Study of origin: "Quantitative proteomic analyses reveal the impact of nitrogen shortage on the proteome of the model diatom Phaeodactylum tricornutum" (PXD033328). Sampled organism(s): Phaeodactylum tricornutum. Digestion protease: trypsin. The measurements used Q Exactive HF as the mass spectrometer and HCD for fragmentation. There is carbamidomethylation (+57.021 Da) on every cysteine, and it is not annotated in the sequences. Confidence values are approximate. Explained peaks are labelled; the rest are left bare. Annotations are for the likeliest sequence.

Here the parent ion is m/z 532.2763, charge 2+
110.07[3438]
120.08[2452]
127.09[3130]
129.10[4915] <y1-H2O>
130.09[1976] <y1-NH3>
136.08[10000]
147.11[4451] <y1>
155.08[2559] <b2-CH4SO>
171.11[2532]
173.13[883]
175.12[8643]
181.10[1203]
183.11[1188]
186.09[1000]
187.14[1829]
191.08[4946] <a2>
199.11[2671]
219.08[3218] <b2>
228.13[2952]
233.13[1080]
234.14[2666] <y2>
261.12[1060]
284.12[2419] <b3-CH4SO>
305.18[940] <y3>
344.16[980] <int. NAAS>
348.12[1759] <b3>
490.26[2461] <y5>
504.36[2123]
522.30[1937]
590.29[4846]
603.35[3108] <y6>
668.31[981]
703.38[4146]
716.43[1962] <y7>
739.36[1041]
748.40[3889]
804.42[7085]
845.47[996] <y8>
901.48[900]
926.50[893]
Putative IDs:
- M(ox)AELLNAASK (prob. 99%)
PTMs: oxidation on M1
Molecular formula: C44H78N12O16S
Calculated mass: 1062.5379 Da
Mass error: +0.1 ppm
Share of listed intensity explained: 35%
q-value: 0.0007
Protein: Transketolase-like pyrimidine-binding domain-containing protein (PTTT1_LOCUS10508, A0A8J9SH34)
Measured neutral mass: 1062.538 Da
Residues whose order the peaks leave open: M1-A2, N6-A7